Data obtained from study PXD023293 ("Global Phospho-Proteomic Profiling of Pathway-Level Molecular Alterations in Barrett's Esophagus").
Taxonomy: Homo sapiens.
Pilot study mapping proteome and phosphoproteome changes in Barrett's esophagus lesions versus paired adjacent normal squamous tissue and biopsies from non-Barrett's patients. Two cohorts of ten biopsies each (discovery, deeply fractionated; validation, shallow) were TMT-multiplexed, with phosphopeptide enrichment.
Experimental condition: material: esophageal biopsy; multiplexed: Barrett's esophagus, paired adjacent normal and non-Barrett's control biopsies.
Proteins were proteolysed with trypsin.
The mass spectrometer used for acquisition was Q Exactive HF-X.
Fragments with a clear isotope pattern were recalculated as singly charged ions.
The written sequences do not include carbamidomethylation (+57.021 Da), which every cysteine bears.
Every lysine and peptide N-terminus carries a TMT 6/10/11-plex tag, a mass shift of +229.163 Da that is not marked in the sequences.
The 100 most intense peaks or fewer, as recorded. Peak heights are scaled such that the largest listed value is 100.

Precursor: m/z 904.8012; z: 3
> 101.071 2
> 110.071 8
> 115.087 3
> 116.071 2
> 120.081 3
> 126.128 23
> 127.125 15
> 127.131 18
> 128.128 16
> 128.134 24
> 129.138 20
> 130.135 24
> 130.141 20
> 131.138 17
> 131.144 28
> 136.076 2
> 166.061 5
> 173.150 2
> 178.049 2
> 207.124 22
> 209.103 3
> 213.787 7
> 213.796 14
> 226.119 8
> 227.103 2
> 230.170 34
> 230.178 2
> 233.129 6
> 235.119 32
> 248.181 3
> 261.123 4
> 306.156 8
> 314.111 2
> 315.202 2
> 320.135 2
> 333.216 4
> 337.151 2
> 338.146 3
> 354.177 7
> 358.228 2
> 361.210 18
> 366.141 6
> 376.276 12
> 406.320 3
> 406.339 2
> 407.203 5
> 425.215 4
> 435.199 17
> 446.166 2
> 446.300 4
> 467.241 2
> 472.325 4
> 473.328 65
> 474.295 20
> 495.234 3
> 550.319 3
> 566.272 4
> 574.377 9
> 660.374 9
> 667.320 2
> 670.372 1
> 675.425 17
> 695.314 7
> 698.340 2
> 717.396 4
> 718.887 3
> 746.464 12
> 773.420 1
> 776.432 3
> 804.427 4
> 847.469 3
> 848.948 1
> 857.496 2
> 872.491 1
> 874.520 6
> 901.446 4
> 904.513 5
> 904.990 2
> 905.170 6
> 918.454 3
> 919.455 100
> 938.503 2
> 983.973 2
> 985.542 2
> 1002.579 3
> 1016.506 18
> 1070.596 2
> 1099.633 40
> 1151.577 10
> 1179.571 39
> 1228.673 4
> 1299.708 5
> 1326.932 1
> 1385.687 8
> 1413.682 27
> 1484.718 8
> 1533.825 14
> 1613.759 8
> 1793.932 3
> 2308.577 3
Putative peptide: MLWGSDPYPHAEPQQATTPK
Match probability: 99%
Elemental formula: C117[13C]8H188N28[15N]2O35S
Monoisotopic mass: 2711.3783 Da
Explained intensity: 89%
Bond coverage: 19 of 19
Observed mass: 2711.382 Da
Residues whose order the peaks leave open: none
Assignments: Q immonium at 101.071 | H immonium at 110.071 | reporter ion at 126.128 | reporter ion at 127.125 | reporter ion at 127.131 | reporter ion at 128.128 | reporter ion at 128.134 | reporter ion at 129.138 | reporter ion at 130.135 | reporter ion at 130.141 | reporter ion at 131.138 | reporter ion at 131.144 | Y immonium at 136.076 | int(PH-CO) at 207.124 | int(HA) at 209.103 | int(PQ) at 226.119 | int(EP) at 227.103 | whole tag at 230.170 | int(PY-CO) at 233.129 | int(PH) at 235.119 | int(PY) at 261.123 | int(PHA) at 306.156 | int(HAE-H2O) at 320.135 | a1 at 333.216 | int(HAE) at 338.146 | int(PQQ) at 354.177 | b1 at 361.210 | y1 at 376.276 | int(PQQA) at 425.215 | int(PHAE) at 435.199 | int(WGSD) at 446.166 | a2 at 446.300 | y2 at 473.328 | b2 at 474.295 | int(PYPH) at 495.234 | y8 2+ at 550.319 | int(PYPHA) at 566.272 | y3 at 574.377 | b3 at 660.374 | y4 at 675.425 | int(PYPHAE) at 695.314 | b10-H2O 2+ at 698.340 | b4 at 717.396 | y11 2+ at 718.887 | y5 at 746.464 | a5 at 776.432 | b5 at 804.427 | y13 2+ at 848.948 | y6-NH3 at 857.496 | y6 at 874.520 | b6-H2O at 901.446 | b6 at 919.455 | b15 2+ at 983.973 | y7 at 1002.579 | b7 at 1016.506 | y8 at 1099.633 | a8 at 1151.577 | b8 at 1179.571 | y9 at 1228.673 | y10 at 1299.708 | a10 at 1385.687 | b10 at 1413.682 | b11 at 1484.718 | y12 at 1533.825 | b12 at 1613.759 | y14 at 1793.932